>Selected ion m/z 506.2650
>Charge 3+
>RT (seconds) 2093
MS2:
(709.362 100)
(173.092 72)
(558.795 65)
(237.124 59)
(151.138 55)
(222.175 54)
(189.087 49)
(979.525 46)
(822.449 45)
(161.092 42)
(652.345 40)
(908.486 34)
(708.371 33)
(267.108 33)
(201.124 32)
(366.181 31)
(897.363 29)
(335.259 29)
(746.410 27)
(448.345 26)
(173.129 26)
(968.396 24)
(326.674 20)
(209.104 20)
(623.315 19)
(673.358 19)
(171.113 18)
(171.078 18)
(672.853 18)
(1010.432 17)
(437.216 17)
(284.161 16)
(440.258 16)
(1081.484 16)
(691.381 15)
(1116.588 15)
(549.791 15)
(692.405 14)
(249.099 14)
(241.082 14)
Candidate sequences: {"TAVEHATDEDILAK[+4.0251]": "confident, 99%"}
Elemental formula: C64H101[2H]4N17O25
Calculated mass: 1515.7719 Da
Precursor mass error: +0.9 ppm
Explained intensity: 44%
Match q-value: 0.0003
From protein: Isoform 2 of Lipopolysaccharide-responsive and beige-like anchor protein (LRBA, P50851-2)
Location: 2011-2024
Protein's organism: Homo sapiens
Precursor neutral mass: 1515.773 Da
Residues the ladder does not order: T7-D10
Assigned peaks: 173.092: b2; 558.795: y10 2+; 151.138: y1; 222.175: y2; 979.525: y9; 908.486: y8; 708.371: y13 2+; 366.181: int(VEH); 335.259: y3; 448.345: y4; 623.315: y11 2+; 673.358: y12 2+ M+1; 672.853: y12 2+; 437.216: int(AVEH); 1116.588: y10; 549.791: y10-H2O 2+

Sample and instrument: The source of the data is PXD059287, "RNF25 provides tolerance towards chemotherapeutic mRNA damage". The biological source of the sample is Homo sapiens. Conditions of this sample: strain: HAP1; material: cells; dose: 5 µM; time: 4 hours; extract: diGly (ubiquitin remnant) peptide enrichment. The sample was digested using trypsin. The mass spectrometer used was Q Exactive Plus, with HCD as the fragmentation method.